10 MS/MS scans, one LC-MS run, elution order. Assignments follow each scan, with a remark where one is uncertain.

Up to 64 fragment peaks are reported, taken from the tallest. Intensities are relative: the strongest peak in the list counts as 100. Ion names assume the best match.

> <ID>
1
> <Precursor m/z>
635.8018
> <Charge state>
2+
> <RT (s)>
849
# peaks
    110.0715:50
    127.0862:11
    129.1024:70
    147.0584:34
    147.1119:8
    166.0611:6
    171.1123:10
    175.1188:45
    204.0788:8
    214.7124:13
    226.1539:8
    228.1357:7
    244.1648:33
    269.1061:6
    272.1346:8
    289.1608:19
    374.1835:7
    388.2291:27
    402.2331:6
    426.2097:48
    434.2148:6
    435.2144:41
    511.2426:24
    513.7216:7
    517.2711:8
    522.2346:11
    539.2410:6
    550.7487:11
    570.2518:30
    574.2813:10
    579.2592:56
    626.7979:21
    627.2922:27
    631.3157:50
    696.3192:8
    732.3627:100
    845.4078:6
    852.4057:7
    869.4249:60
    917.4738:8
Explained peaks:
  175.1188 y(1)+ +R
  289.1608 y(2)+ +N
  388.2291 y(3)+ +V
  517.2711 y(4)+ +E
  631.3157 y(5)+ +N
  732.3627 y(6)+ +T
  869.4249 y(7)+ +H
  435.2144 y(7)++
  522.2346 y(8)++ +C(+71.04)
  550.7487 y(9)++ +G
  579.2592 y(10)++ +G
  171.1123 b(2)+ +LG
  228.1357 b(3)+ +G
  539.2410 b(5)+ +C(+71.04)H
  272.1346 y(2)-NH3+
  852.4057 y(7)-NH3+
  426.2097 y(7)-H2O++
  513.7216 y(8)-NH3++
  570.2518 y(10)-H2O++
  511.2426 a(5)+
  626.7979 precursor-H2O++
  627.2922 precursor-NH3++
  110.0715 Imm-H
Ranking:
  LGGC(+71.04)HTNEVNR: 0.90
Bond coverage: 10 of 10 | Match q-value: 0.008

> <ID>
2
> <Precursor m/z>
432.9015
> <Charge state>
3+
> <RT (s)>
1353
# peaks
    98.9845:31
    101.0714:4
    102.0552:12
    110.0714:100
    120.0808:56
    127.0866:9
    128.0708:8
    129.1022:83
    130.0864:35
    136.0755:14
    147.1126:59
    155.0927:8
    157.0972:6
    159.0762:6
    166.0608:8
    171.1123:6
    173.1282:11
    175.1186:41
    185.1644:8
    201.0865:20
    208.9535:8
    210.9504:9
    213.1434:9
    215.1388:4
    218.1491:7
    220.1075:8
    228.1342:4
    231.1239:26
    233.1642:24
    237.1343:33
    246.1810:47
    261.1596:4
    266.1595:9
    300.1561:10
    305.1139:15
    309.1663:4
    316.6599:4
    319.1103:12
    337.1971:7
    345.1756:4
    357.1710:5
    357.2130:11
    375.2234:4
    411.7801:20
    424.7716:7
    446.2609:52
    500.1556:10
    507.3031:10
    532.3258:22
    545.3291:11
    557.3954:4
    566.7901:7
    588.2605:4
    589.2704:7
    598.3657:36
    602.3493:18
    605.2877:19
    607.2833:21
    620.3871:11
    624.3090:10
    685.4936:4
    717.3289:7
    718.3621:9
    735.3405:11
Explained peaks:
  147.1126 y(1)+ +K
  246.1810 y(2)+ +V
  375.2234 y(3)+ +E
  446.2609 y(4)+ +A
  545.3291 y(5)+ +V
  602.3493 y(6)+ +G
  337.1971 y(7)++ +A
  237.1343 b(2)+ +VH
  624.3090 b(5)+ +TK(+43.01)D
  129.1022 y(1)-H2O+
  130.0864 y(1)-NH3+
  357.2130 y(3)-H2O+
  607.2833 b(5)-NH3+
  735.3405 b(7)-NH3+
  566.7901 b(11)-H2O++
  228.1342 internal AGV
  300.1561 internal VAE
  102.0552 Imm-E
  110.0714 Imm-H
Ranking:
  VHTK(+43.01)DAGVAEVK: 0.90
Bond coverage: 8 of 11 | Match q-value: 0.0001

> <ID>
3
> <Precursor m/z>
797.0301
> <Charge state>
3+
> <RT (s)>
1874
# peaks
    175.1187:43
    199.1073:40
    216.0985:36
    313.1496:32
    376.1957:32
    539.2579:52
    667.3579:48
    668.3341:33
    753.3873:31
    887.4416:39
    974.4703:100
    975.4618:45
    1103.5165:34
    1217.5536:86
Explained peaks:
  175.1187 y(1)+ +R
  376.1957 y(3)+ +NS
  539.2579 y(4)+ +Y
  667.3579 y(5)+ +K
  887.4416 y(7)+ +GY
  974.4703 y(8)+ +S
  1103.5165 y(9)+ +E
  1217.5536 y(10)+ +N
  199.1073 b(2)+ +TP
  216.0985 internal SQ
  313.1496 internal PSQ
Ranking:
  TPSQVDVSNNENESGYKYNSR picked at isotope +1: 0.85
  another sequence or form: 0.15
Bond coverage: 9 of 20 | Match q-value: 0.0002

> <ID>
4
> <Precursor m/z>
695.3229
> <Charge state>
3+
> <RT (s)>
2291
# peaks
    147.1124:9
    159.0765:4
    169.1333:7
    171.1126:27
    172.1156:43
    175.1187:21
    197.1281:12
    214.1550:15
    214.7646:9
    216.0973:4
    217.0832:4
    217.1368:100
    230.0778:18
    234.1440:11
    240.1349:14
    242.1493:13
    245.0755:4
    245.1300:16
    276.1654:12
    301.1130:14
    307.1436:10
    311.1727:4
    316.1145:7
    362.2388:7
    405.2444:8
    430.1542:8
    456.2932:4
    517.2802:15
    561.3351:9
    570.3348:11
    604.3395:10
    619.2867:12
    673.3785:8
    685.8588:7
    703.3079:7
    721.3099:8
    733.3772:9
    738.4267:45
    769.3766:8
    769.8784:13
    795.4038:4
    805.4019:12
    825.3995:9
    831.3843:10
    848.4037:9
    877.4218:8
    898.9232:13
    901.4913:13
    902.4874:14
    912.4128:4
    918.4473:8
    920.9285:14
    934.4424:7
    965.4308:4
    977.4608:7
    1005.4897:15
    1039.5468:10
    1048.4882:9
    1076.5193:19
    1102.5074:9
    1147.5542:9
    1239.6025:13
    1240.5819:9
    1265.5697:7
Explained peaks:
  147.1124 y(1)+ +K
  234.1440 y(2)+ +S
  362.2388 y(3)+ +K
  561.3351 y(5)+ +AQ
  805.4019 y(7)+ +DE
  934.4424 y(8)+ +E
  1005.4897 y(9)+ +A
  1076.5193 y(10)+ +A
  245.1300 b(2)+ +MI
  217.1368 a(2)+
  301.1130 internal NDA
  316.1145 internal DAE
  430.1542 internal NDAE
Ranking:
  MINDAEK(+43.01)YAAEDEAQKSK: 0.45
  MINDAEKYAAEDEAQK(+43.01)SK: 0.40
  another sequence or form: 0.15

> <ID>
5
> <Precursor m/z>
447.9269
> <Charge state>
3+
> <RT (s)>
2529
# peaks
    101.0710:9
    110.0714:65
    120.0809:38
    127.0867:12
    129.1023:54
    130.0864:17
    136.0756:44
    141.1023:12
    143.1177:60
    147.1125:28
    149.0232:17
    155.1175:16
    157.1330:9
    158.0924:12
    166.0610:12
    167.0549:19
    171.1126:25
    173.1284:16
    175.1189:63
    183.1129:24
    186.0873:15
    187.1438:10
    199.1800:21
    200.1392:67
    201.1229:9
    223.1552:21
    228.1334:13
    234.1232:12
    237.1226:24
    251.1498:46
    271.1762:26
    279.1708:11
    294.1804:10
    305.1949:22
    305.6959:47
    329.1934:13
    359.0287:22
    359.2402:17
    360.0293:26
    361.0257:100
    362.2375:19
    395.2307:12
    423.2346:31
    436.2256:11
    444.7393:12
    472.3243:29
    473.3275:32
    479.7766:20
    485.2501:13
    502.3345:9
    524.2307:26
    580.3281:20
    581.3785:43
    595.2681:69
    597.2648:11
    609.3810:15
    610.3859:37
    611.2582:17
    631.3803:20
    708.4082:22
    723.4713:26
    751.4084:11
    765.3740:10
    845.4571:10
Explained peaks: none
Ranking: no peptide assigned

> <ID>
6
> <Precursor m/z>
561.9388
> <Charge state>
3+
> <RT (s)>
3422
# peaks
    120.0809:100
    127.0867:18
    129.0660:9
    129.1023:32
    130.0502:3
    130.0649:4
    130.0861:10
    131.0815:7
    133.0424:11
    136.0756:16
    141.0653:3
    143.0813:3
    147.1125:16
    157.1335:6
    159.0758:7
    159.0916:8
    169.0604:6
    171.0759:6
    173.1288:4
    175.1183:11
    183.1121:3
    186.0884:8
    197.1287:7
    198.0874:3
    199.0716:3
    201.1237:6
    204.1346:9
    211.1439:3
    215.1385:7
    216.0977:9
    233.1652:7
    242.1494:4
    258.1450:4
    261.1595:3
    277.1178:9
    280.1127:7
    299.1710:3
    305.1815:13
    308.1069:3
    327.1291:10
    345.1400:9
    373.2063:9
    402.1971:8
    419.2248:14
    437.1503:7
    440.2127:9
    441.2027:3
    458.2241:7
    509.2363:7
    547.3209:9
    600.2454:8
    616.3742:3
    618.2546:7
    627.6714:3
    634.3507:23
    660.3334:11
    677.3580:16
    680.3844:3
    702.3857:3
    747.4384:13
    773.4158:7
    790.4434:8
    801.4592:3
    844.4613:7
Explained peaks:
  147.1125 y(1)+ +K
  204.1346 y(2)+ +G
  305.1815 y(3)+ +T
  419.2248 y(4)+ +N
  677.3580 y(6)+ +SK(+43.01)
  790.4434 y(7)+ +L
  216.0977 b(2)+ +QS
  345.1400 b(3)+ +E
  458.2241 b(4)+ +I
  618.2546 b(5)+ +C(+57.02)
  129.1023 y(1)-H2O+
  130.0861 y(1)-NH3+
  402.1971 y(4)-NH3+
  660.3334 y(6)-NH3+
  773.4158 y(7)-NH3+
  198.0874 b(2)-H2O+
  199.0716 b(2)-NH3+
  327.1291 b(3)-H2O+
  440.2127 b(4)-H2O+
  600.2454 b(5)-H2O+
  131.0815 internal TG-CO
  141.0653 internal TG-H2O
  159.0758 internal TG
  173.1288 internal LS-CO
  183.1121 internal LS-H2O
  201.1237 internal LS
  277.1178 internal FE
  280.1127 internal C(+57.02)F-CO
  308.1069 internal C(+57.02)F
  437.1503 internal C(+57.02)FE
  120.0809 Imm-F
  133.0424 Imm-C(cam)
Ranking:
  QSEIC(+57.02)FELSK(+43.01)NTGK: 0.90
Bond coverage: 10 of 13 | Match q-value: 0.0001

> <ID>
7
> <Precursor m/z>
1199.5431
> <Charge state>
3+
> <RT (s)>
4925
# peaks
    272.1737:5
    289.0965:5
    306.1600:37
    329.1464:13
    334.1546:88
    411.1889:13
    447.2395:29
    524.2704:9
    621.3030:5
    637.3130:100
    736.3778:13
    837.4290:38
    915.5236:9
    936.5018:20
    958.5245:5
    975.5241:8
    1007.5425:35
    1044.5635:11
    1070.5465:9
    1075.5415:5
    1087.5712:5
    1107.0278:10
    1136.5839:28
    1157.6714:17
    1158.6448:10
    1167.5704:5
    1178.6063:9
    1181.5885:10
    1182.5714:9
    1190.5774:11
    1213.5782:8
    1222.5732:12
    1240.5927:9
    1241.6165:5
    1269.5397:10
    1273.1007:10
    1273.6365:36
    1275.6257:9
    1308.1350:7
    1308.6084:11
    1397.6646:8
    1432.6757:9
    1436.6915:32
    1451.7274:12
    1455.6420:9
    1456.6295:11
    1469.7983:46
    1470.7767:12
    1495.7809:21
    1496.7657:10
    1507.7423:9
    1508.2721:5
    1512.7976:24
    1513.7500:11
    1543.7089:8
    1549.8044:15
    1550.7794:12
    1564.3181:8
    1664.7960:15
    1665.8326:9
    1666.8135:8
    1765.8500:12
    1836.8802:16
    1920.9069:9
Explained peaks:
  637.3130 y(5)+
  736.3778 y(6)+ +V
  837.4290 y(7)+ +T
  936.5018 y(8)+ +V
  1007.5425 y(9)+ +A
  1136.5839 y(10)+ +E
  1273.6365 y(11)+ +H
  1436.6915 y(12)+ +Y
  1549.8044 y(13)+ +I
  1664.7960 y(14)+ +D
  1765.8500 y(15)+ +T
  1836.8802 y(16)+ +A
  1107.0278 y(20)++
  1308.1350 y(24)++
  334.1546 b(2)+ +FW
  447.2395 b(3)+ +L
  306.1600 a(2)+
  289.0965 internal C(+57.02)Q
Ranking:
  FWLMDC(+57.02)QATTESAAM(+15.99)ATDIYHEAVTVPYMAR picked at isotope +1: 0.90
  FWLM(+15.99)DC(+57.02)QATTESAAMATDIYHEAVTVPYMAR picked at isotope +1: 0.05
Bond coverage: 16 of 30 | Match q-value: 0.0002

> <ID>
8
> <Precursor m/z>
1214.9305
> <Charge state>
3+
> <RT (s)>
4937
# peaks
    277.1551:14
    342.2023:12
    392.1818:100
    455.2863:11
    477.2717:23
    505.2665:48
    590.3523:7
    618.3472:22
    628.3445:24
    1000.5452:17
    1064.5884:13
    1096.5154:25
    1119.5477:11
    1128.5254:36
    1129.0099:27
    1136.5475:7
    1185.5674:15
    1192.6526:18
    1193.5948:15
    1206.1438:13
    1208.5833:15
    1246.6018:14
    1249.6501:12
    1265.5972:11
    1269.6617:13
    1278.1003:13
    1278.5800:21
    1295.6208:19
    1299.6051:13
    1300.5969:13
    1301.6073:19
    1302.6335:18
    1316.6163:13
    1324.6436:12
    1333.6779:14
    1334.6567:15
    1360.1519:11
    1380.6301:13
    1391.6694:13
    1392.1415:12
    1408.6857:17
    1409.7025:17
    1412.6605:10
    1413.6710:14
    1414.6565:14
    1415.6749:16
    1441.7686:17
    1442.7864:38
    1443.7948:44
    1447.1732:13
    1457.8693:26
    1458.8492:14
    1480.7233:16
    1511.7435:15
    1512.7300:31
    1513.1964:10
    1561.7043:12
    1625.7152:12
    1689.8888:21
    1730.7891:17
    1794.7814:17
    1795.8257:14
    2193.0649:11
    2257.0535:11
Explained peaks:
  1136.5475 y(9)+
  1265.5972 y(10)+ +E
  1380.6301 y(11)+ +D
  1794.7814 y(15)+
  1128.5254 y(19)++
  1278.1003 y(22)++ +GEI
  1334.6567 y(23)++ +L
  1392.1415 y(24)++ +N(+0.98)
  1512.7300 y(26)++ +IQ
  277.1551 b(2)+ +LY
  392.1818 b(3)+ +D
  505.2665 b(4)+ +I
  618.3472 b(5)+ +I
  1316.6163 y(11)-CH4SO+
  1730.7891 y(15)-CH4SO+
  1096.5154 y(19)-CH4SO++
  1302.6335 y(23)-CH4SO++
  1360.1519 y(24)-CH4SO++
  1447.1732 y(25)-H2O++
  1480.7233 y(26)-CH4SO++
  1000.5452 b(18)-H2O++
  1408.6857 b(25)-H2O++
  477.2717 a(4)+
  1208.5833 precursor-H2O+++
  342.2023 internal DII
  455.2863 internal DIII
Ranking:
  LYDIIIQN(+0.98)LGEIPNLHGIEDDESLQQEM(+15.99)QTR picked at isotope +1: 0.55
  LYDIIIQ(+0.98)NLGEIPNLHGIEDDESLQQEM(+15.99)QTR picked at isotope +1: 0.20
  LYDIIIQNLGEIPNLHGIEDDESLQQEM(+15.99)QTR picked at isotope +2: 0.05
  LYDIIIQNLGEIPN(+0.98)LHGIEDDESLQQEM(+15.99)QTR picked at isotope +1: 0.05

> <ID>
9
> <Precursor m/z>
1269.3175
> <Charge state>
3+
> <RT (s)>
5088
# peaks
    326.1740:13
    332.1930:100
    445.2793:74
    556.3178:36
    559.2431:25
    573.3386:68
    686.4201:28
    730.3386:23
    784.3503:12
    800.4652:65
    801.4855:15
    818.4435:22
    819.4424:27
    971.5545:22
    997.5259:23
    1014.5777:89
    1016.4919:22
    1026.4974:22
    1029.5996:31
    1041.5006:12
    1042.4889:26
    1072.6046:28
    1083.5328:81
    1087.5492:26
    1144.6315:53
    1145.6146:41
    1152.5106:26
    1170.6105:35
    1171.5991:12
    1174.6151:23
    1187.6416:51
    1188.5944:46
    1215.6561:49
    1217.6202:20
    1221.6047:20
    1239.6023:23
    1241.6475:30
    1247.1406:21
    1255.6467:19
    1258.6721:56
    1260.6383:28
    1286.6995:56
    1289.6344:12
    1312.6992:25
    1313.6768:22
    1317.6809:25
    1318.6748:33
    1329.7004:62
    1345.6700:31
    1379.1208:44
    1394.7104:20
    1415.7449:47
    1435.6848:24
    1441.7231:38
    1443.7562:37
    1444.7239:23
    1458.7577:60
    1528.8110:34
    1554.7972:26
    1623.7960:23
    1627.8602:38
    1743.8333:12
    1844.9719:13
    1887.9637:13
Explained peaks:
  1329.7004 y(12)+
  1443.7562 y(13)+ +N
  1627.8602 y(15)+ +AL
  1145.6146 y(22)++
  1255.6467 y(24)++ +YG
  1394.7104 y(26)++ +DY
  730.3386 b(11)++
  1289.6344 b(23)++
  1312.6992 y(12)-NH3+
  1247.1406 y(24)-NH3++
  1444.7239 b(26)-H2O++
Ranking:
  (+42.01)-KSQIQEYVDYYGGAGVQHIALNTDNVIQAVSNLR: 0.20
  K(+42.01)SQIQEYVDYYGGAGVQHIALNTDNVIQAVSNLR: 0.15
  another sequence or form: 0.65

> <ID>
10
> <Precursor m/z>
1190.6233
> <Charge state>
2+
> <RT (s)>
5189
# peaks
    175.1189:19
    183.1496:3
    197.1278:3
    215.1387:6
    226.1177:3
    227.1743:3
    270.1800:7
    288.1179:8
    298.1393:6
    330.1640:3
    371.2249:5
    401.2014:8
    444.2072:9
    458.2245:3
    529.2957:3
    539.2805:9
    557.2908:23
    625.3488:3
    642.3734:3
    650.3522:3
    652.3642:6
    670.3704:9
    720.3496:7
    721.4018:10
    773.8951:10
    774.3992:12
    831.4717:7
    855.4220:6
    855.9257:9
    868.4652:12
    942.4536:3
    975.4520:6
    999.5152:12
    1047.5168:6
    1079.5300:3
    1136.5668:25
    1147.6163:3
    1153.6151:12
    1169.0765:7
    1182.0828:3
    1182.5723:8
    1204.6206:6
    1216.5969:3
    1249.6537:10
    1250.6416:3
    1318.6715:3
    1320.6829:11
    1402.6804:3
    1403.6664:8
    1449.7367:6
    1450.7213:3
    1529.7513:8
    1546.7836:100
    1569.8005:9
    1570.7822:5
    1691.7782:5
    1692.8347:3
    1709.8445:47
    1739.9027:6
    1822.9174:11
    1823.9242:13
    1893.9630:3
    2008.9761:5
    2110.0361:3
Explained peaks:
  175.1189 y(1)+ +R
  650.3522 y(5)+
  721.4018 y(6)+ +A
  868.4652 y(7)+ +F
  999.5152 y(8)+ +M
  1136.5668 y(9)+ +H
  1249.6537 y(10)+ +I
  1320.6829 y(11)+ +A
  1449.7367 y(12)+ +E
  1546.7836 y(13)+ +P
  773.8951 y(13)++
  1709.8445 y(14)+ +Y
  855.4220 y(14)++
  1822.9174 y(15)+ +I
  1893.9630 y(16)+ +A
  2008.9761 y(17)+ +D
  2110.0361 y(18)+ +T
  270.1800 b(3)+ +GVI
  371.2249 b(4)+ +T
  557.2908 b(6)+ +DA
  670.3704 b(7)+ +I
  1529.7513 y(13)-NH3+
  1692.8347 y(14)-NH3+
  539.2805 b(6)-H2O+
  652.3642 b(7)-H2O+
  529.2957 a(6)+
  197.1278 internal IT-H2O
  215.1387 internal IT
  288.1179 internal TDA
  298.1393 internal PEA
  330.1640 internal ITD
  401.2014 internal ITDA
  774.3992 y(13)++ iso1
  855.9257 y(14)++ iso1
  1823.9242 y(15)+ iso1
Ranking:
  GVITDAIYPEAIHMFATNLFR picked at isotope +1: 0.90
Bond coverage: 15 of 20 | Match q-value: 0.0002

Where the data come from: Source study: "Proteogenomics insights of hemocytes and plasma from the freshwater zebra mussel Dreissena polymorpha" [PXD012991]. The sample analysed here came from Dreissena polymorpha. The proteins had been digested by trypsin. Data were collected on Q Exactive.